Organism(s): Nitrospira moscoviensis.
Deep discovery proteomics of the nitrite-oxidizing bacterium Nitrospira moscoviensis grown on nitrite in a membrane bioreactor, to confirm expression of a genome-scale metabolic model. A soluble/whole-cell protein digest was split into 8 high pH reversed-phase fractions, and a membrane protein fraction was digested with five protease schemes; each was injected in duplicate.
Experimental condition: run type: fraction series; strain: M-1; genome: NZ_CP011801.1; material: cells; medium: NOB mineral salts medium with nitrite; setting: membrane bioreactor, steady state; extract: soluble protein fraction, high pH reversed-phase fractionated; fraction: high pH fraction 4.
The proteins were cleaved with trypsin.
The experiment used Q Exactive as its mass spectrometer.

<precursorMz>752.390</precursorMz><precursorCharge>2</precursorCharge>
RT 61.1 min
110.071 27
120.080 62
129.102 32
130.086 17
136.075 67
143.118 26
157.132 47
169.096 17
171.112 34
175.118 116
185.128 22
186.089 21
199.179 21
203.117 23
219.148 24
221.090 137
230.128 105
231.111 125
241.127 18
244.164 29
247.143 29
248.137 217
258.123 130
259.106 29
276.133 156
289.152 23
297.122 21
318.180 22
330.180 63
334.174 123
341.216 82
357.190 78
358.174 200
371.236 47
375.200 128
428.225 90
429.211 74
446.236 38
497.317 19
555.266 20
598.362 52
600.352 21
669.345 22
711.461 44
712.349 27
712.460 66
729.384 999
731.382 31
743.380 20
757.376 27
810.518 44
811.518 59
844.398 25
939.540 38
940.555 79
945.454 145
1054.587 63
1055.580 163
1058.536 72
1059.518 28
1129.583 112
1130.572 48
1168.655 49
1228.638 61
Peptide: QFVAITDPGTGLER (90%)
Chemical formula: C66H106N18O22; Backbone bonds with an ion: 6 of 13; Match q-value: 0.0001; Taxon: Nitrospira moscoviensis; Precursor neutral mass: 1502.765 Da
Assignments:
110.071 27 [?]
120.080 62 [imm(F)]
129.102 32 [?]
130.086 17 [?]
136.075 67 [?]
143.118 26 [internal VA-CO]
157.132 47 [internal AI-CO]
169.096 17 [?]
171.112 34 [internal VA]
175.118 116 [y1]
185.128 22 [internal AI]
186.089 21 [?]
199.179 21 [?]
203.117 23 [?]
219.148 24 [internal FV-CO]
221.090 137 [?]
230.128 105 [?]
231.111 125 [?]
241.127 18 [?]
244.164 29 [?]
247.143 29 [internal FV]
248.137 217 [a2]
258.123 130 [b2-H2O]
259.106 29 [b2-NH3]
276.133 156 [b2]
289.152 23 [?]
297.122 21 [?]
318.180 22 [internal FVA]
330.180 63 [?]
334.174 123 [?]
341.216 82 [?]
357.190 78 [b3-H2O]
358.174 200 [b3-NH3]
371.236 47 [?]
375.200 128 [b3]
428.225 90 [b4-H2O]
429.211 74 [b4-NH3]
446.236 38 [b4]
497.317 19 [?]
555.266 20 [?]
598.362 52 [?]
600.352 21 [?]
669.345 22 [?]
711.461 44 [?]
712.349 27 [?]
712.460 66 [?]
729.384 999 [y7]
731.382 31 [?]
743.380 20 [precursor-H2O++]
757.376 27 [b7-H2O]
810.518 44 [?]
811.518 59 [?]
844.398 25 [?]
939.540 38 [?]
940.555 79 [?]
945.454 145 [y9]
1054.587 63 [?]
1055.580 163 [?]
1058.536 72 [y10]
1059.518 28 [?]
1129.583 112 [y11]
1130.572 48 [?]
1168.655 49 [?]
1228.638 61 [y12]
Probably co-isolated: YGLIDEVITRPPK [z=2] - b2 = 221.090 | y2 = 244.164 | b3 = 334.174 | y3 = 341.216 | y4 = 497.317 | y5 = 598.362 | y7 = 810.518 | y9 = 1054.587